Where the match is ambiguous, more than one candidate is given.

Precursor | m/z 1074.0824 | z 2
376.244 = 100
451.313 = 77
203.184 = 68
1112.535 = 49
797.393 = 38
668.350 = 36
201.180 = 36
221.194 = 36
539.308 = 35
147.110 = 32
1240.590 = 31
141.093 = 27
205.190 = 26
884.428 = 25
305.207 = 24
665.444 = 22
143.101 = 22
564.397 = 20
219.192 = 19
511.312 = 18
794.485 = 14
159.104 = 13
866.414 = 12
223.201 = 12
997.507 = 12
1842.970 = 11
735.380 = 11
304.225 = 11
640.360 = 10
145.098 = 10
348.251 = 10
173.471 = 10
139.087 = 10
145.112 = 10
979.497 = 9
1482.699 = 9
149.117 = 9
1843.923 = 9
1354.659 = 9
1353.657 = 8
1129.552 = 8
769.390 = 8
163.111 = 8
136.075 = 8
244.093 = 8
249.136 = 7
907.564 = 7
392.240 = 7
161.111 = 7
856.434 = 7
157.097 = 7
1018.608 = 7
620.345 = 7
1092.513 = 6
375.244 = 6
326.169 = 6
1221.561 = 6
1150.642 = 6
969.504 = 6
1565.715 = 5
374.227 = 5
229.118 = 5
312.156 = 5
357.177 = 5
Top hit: [+304.2054]-AYEESLDQLETLK[+304.2054], probability 99%
Precursor error: -5.4 ppm; Explained intensity: 53%; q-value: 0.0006; Measured neutral mass: 2146.150 Da
Fragment assignments:
| m/z | ion |
|---|---|
| 136.075 | immonium Y |
| 229.118 | int LD |
| 348.251 | a(1) |
| 376.244 | b(1) |
| 451.313 | y(1) |
| 511.312 | a(2) |
| 539.308 | b(2) |
| 564.397 | y(2) |
| 640.360 | a(3) |
| 665.444 | y(3) |
| 668.350 | b(3) |
| 794.485 | y(4) |
| 797.393 | b(4) |
| 866.414 | b(5)-H2O |
| 884.428 | b(5) |
| 907.564 | y(5) |
| 969.504 | a(6) |
| 979.497 | b(6)-H2O |
| 997.507 | b(6) |
| 1018.608 | y(6)-NH3 |
| 1112.535 | b(7) |
| 1150.642 | y(7) |
| 1240.590 | b(8) |
| 1353.657 | b(9) |
| 1354.659 | b(9) 13C |
| 1482.699 | b(10) |

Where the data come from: Sample species: Sus scrofa domesticus. The sample: run type: fraction series; strain: Duroc x Landrace x Large White crossbred; material: longissimus dorsi skeletal muscle; multiplexed diets: control (1.31% lysine), lysine deficiency (0.83% lysine), lysine rescue, pooled reference; fraction: 8. Proteolysis was carried out with trypsin. Precursors were fragmented using HCD; instrument: Orbitrap Fusion.